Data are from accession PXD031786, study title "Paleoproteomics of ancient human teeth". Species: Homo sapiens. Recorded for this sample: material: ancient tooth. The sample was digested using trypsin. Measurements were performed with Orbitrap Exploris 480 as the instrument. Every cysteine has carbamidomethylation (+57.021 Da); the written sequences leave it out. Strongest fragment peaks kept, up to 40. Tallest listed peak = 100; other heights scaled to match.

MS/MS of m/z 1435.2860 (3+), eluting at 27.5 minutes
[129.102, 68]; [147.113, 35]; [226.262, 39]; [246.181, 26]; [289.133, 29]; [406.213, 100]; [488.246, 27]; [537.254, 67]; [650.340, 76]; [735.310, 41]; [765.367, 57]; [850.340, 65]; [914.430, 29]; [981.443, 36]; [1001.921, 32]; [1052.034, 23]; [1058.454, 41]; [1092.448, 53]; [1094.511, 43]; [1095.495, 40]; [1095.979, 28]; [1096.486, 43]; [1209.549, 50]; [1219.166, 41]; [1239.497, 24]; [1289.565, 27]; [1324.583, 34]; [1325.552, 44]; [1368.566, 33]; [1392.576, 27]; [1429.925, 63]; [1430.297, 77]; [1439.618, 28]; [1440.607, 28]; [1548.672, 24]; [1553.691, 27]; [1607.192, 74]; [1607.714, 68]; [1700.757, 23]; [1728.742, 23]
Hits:
* IW[+31.9898]CKDDQNPHSSNICNISCDKFLDDDLTDDIMCVK	35%
Peak identities: 406.213 [y3]; 650.340 [y5]; 129.102 [y1-H2O]; 537.254 [y4]; 850.340 [b6]; 765.367 [y6]; 1092.448 [b8]; 1209.549 [y10]; 1094.511 [y9]; 735.310 [b5]; 1095.495 [y18++]; 981.443 [y8]; 147.113 [y1]; 1324.583 [y11]; 914.430 [y15++]; 289.133 [internal CK]; 1439.618 [y12]; 246.181 [y2]